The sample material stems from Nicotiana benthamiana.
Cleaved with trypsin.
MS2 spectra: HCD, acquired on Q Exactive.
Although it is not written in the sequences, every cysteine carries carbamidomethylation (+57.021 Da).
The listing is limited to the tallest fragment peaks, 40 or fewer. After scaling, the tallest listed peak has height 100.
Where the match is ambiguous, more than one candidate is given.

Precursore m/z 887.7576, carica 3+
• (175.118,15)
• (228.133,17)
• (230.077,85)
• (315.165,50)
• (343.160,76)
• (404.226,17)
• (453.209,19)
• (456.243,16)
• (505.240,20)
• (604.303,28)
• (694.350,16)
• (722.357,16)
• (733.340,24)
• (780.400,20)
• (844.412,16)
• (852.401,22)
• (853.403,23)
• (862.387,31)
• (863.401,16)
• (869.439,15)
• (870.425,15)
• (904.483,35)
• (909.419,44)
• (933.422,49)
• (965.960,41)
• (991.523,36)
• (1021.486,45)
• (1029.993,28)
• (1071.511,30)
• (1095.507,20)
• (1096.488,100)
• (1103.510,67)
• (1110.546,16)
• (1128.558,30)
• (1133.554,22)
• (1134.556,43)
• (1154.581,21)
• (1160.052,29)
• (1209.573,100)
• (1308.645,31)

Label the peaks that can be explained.
175.118 [y1], 404.226 [y4], 604.303 [y6], 733.340 [y7], 862.387 [y8], 933.422 [y9], 1096.488 [y10], 1209.573 [y11], 1308.645 [y12], 852.401 [y16^2+], 909.419 [y17^2+], 965.960 [y18^2+], 1029.993 [y19^2+], 1103.510 [y20^2+], 1160.052 [y21^2+], 230.077 [b3], 343.160 [b4], 456.243 [b5], 1021.486 [y19-17^2+], 1071.511 [y20-64^2+], 315.165 [a4], 228.133 [int. LN]

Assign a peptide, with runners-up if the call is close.
DGGLLM(ox)QLNGNSHVIYAEEEAAGTR
Confidence in the match: 0.99

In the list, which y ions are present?
y1, y4, y6, y7, y8, y9, y10, y11, y12, y16, y17, y18, y19, y20 and y21.